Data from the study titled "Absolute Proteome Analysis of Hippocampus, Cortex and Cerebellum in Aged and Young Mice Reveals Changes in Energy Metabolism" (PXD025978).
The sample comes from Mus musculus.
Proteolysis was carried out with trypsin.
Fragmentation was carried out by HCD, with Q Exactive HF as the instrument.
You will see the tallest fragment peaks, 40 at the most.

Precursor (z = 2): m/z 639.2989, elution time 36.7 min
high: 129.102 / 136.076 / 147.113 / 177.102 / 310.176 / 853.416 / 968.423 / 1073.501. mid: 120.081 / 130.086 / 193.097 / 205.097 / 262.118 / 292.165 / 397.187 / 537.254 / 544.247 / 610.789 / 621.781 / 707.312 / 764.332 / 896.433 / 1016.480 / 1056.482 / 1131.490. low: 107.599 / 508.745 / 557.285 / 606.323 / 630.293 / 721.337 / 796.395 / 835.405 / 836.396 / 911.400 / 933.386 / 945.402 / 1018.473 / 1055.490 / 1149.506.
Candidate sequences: {"GFGYGGRASDYK": "almost certain"}
PTMs: none; Matched intensity: 87%; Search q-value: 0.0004; Stretches of unproven order: G6-D10
Annotated peaks: 968.423 is b10, 310.176 is y2, 177.102 is a2, 147.113 is y1, 136.076 is imm(Y), 129.102 is y1-18, 1073.501 is y10, 853.416 is y8, 120.081 is imm(F), 130.086 is y1-17, 205.097 is b2, 262.118 is b3, 537.254 is y10^2, 1131.490 is b11, 1016.480 is y9, 292.165 is y2-18, 610.789 is y11^2, 1056.482 is y10-17, 836.396 is y8-17, 835.405 is y8-18, 508.745 is y9^2, 1055.490 is y10-18, 630.293 is parent-18^2, 796.395 is y7